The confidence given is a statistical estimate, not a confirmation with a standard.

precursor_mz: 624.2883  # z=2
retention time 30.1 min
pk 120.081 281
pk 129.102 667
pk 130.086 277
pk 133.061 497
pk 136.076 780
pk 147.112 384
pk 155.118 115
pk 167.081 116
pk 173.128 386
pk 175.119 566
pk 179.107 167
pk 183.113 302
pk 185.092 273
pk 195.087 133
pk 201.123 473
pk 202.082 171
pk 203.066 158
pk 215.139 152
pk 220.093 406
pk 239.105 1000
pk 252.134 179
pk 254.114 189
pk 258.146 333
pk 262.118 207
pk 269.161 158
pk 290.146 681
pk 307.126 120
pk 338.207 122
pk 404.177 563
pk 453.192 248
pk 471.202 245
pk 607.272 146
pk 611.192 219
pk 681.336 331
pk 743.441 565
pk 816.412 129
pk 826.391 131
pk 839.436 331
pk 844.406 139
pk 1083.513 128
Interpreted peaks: y1 +N 133.061; y2 +S 220.093; y3 +S 307.126; y4 +P 404.177; b4 471.202; b6 +PI 681.336; b7 +Y 844.406; y2-H2O 202.082; y2-NH3 203.066; b4-H2O 453.192; b7-H2O 826.391; a7 816.412; immonium Y 136.076
Sequence: HTMTPIYPSSN (high)
Molecular formula: C54H82N14O18S
Calculated mass: 1246.5652 Da
Bonds covered: 6 of 10
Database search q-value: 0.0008
Protein: Serine/threonine-protein kinase TBK1 (TBK1, Q9UHD2)
Position in protein: 671-681
Residues the ladder does not order: H1-T4, P5-I6

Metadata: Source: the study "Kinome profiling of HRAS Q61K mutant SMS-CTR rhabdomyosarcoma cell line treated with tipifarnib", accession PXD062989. In terms of species, the sample is from Homo sapiens. Sample conditions: strain: SMS-CTR; material: rhabdomyosarcoma cell line; genotype: HRAS Q61K mutant; extract: multiplexed kinase inhibitor bead enrichment. Protease: trypsin. These are HCD spectra acquired on Q Exactive HF.